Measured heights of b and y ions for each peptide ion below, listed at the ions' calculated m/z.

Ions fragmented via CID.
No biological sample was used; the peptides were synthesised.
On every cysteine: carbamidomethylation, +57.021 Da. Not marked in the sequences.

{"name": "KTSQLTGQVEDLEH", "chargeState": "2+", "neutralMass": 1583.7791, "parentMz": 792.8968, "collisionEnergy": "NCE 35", "peaks": {"285.119": [0.07, "y2+"], "317.182": [0.03, "b3+"], "398.203": [0.18, "y3+"], "445.241": [0.03, "b4+"], "513.230": [0.22, "y4+"], "514.238": [0.05, "y9++"], "558.325": [0.13, "b5+"], "570.780": [0.01, "y10++"], "594.299": [0.04, "b11++"], "634.810": [0.01, "y11++"], "642.273": [0.33, "y5+"], "650.841": [0.02, "b12++"], "659.372": [0.16, "b6+"], "678.326": [0.02, "y12++"], "715.362": [0.04, "b13++"], "716.394": [0.06, "b7+"], "728.849": [0.05, "y13++"], "741.341": [0.25, "y6+"], "844.452": [0.17, "b8+"], "869.400": [0.05, "y7+"], "926.421": [0.63, "y8+"], "943.521": [0.25, "b9+"], "1027.469": [0.69, "y9+"], "1072.563": [0.24, "b10+"], "1140.553": [0.25, "y10+"], "1187.590": [0.43, "b11+"], "1268.612": [0.03, "y11+"], "1300.674": [0.31, "b12+"], "1355.644": [0.22, "y12+"], "1429.717": [1.00, "b13+"], "1456.691": [0.16, "y13+"]}}

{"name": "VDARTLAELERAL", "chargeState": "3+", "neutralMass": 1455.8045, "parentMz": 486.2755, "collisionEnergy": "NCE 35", "peaks": {"203.139": [0.05, "y2+"], "215.103": [0.12, "b2+"], "244.645": [0.02, "y4++"], "272.148": [0.01, "b5++"], "286.140": [0.11, "b3+"], "301.187": [0.23, "y5++"], "328.690": [0.08, "b6++"], "359.240": [0.31, "y3+"], "364.208": [0.14, "b7++"], "365.708": [0.08, "y6++"], "401.227": [0.40, "y7++"], "428.730": [0.44, "b8++"], "442.241": [0.34, "b4+"], "457.769": [0.42, "y8++"], "508.293": [0.02, "y9++"], "543.289": [0.05, "b5+"], "549.793": [0.15, "b10++"], "586.343": [0.06, "y10++"], "601.367": [0.57, "y5+"], "621.862": [1.00, "y11++"], "627.844": [0.08, "b11++"], "656.373": [0.22, "b6+"], "663.362": [0.65, "b12++"], "679.375": [0.49, "y12++"], "727.410": [0.23, "b7+"], "730.409": [0.20, "y6+"], "801.446": [0.12, "y7+"], "856.452": [0.24, "b8+"]}}

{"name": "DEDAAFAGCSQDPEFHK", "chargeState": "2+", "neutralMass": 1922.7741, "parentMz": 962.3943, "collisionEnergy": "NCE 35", "peaks": {"284.172": [0.02, "y2+"], "360.104": [0.06, "b3+"], "431.240": [0.13, "y3+"], "502.178": [0.10, "b5+"], "560.283": [0.04, "y4+"], "574.245": [0.01, "y9++"], "602.756": [0.03, "y10++"], "638.275": [0.04, "y11++"], "649.246": [0.10, "b6+"], "657.336": [1.00, "y5+"], "711.809": [0.12, "y12++"], "720.284": [0.15, "b7+"], "772.362": [0.15, "y6+"], "777.305": [0.05, "b8+"], "782.846": [0.28, "y14++"], "840.360": [0.14, "y15++"], "889.342": [0.04, "b16++"], "900.421": [0.06, "y7+"], "904.881": [0.19, "y16++"], "937.336": [0.08, "b9+"], "987.453": [0.23, "y8+"], "1024.368": [0.03, "b10+"], "1147.484": [0.16, "y9+"], "1152.426": [0.05, "b11+"], "1204.505": [0.88, "y10+"], "1267.453": [0.28, "b12+"], "1275.542": [0.70, "y11+"], "1422.611": [0.33, "y12+"], "1493.549": [0.11, "b14+"], "1640.617": [0.04, "b15+"], "1777.676": [0.04, "b16+"]}}

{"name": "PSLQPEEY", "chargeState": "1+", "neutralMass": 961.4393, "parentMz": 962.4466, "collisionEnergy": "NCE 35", "peaks": {"298.176": [0.03, "b3+"], "311.124": [0.02, "y2+"], "426.235": [0.65, "b4+"], "523.287": [0.03, "b5+"], "537.219": [1.00, "y4+"], "652.330": [0.13, "b6+"], "665.278": [0.08, "y5+"], "778.362": [0.03, "y6+"], "781.373": [0.56, "b7+"]}}

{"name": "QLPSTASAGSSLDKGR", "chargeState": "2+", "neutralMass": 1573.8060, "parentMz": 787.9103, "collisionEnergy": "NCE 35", "peaks": {"360.235": [0.11, "y3+"], "426.235": [0.02, "b4+"], "475.262": [0.02, "y4+"], "575.297": [0.03, "y12++"], "588.346": [0.01, "y5+"], "598.320": [0.02, "b6+"], "618.813": [0.01, "y13++"], "667.339": [1.00, "y14++"], "675.378": [0.03, "y6+"], "685.352": [0.01, "b7+"], "700.854": [0.01, "b15++"], "723.881": [0.05, "y15++"], "756.389": [0.08, "b8+"], "762.410": [0.03, "y7+"], "819.432": [0.10, "y8+"], "890.469": [0.05, "y9+"], "977.501": [0.10, "y10+"], "1048.538": [0.05, "y11+"], "1149.586": [0.01, "y12+"], "1215.585": [0.05, "b13+"], "1236.618": [0.01, "y13+"], "1333.671": [0.16, "y14+"]}}

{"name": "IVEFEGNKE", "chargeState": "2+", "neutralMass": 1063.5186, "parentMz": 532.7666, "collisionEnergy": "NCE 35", "peaks": {"213.160": [0.27, "b2+"], "276.155": [0.04, "y2+"], "342.202": [0.11, "b3+"], "390.198": [0.03, "y3+"], "426.690": [0.04, "y7++"], "447.220": [0.19, "y4+"], "459.240": [0.07, "b8++"], "476.225": [0.05, "y8++"], "489.271": [0.10, "b4+"], "576.262": [0.12, "y5+"], "618.313": [0.19, "b5+"], "675.335": [0.05, "b6+"], "723.331": [0.32, "y6+"], "789.378": [0.05, "b7+"], "852.373": [1.00, "y7+"], "917.473": [0.21, "b8+"], "951.442": [0.07, "y8+"]}}

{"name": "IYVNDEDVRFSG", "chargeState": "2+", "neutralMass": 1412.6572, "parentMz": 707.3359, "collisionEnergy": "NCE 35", "peaks": {"277.155": [0.05, "b2+"], "310.140": [0.07, "y3+"], "340.672": [0.01, "y6++"], "376.223": [0.03, "b3+"], "405.193": [0.05, "y7++"], "462.707": [0.04, "y8++"], "466.241": [0.29, "y4+"], "490.266": [0.12, "b4+"], "519.728": [0.06, "y9++"], "552.770": [0.13, "b9++"], "565.309": [0.11, "y5+"], "569.262": [0.28, "y10++"], "605.293": [0.15, "b5+"], "626.304": [0.23, "b10++"], "650.794": [0.07, "y11++"], "669.820": [1.00, "b11++"], "680.336": [0.26, "y6+"], "734.336": [0.04, "b6+"], "809.379": [0.09, "y7+"], "849.362": [0.05, "b7+"], "924.406": [0.24, "y8+"], "948.431": [0.12, "b8+"], "1038.449": [0.02, "y9+"], "1104.532": [0.25, "b9+"], "1137.517": [0.10, "y10+"], "1251.600": [0.04, "b10+"]}}

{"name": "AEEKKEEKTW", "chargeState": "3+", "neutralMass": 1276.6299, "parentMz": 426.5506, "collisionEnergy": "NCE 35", "peaks": {"201.087": [0.21, "b2+"], "205.097": [0.05, "y1+"], "306.145": [0.06, "y2+"], "330.130": [0.04, "b3+"], "358.185": [0.03, "b6++"], "410.714": [0.05, "y6++"], "434.240": [0.02, "y3+"], "474.761": [0.29, "y7++"], "486.753": [0.16, "b8++"], "537.277": [0.12, "b9++"], "539.282": [1.00, "y8++"], "563.282": [0.07, "y4+"], "586.320": [0.07, "b5+"], "603.804": [0.16, "y9++"], "692.325": [0.03, "y5+"], "820.420": [0.03, "y6+"]}}

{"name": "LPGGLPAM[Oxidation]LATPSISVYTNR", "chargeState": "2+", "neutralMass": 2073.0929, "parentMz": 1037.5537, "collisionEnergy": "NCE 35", "peaks": {"325.187": [0.10, "b4+"], "390.210": [0.06, "y3+"], "438.271": [0.22, "b5+"], "535.324": [0.04, "b6+"], "553.273": [0.22, "y4+"], "606.361": [0.08, "b7+"], "652.341": [0.08, "y5+"], "739.373": [0.39, "y6+"], "753.396": [0.10, "b8+"], "818.922": [0.61, "y15++"], "852.457": [0.06, "y7+"], "866.480": [0.16, "b9+"], "875.464": [0.10, "y16++"], "932.485": [0.12, "y18++"], "937.518": [0.24, "b10+"], "939.489": [0.06, "y8+"], "981.012": [0.53, "y19++"], "1137.590": [0.88, "y10+"], "1208.627": [0.63, "y11+"], "1321.711": [0.31, "y12+"], "1335.734": [0.14, "b14+"], "1422.766": [0.02, "b15+"], "1468.746": [0.12, "y13+"], "1521.834": [0.10, "b16+"], "1539.784": [0.06, "y14+"], "1636.836": [1.00, "y15+"], "1684.898": [0.02, "b17+"], "1863.963": [0.04, "y18+"]}}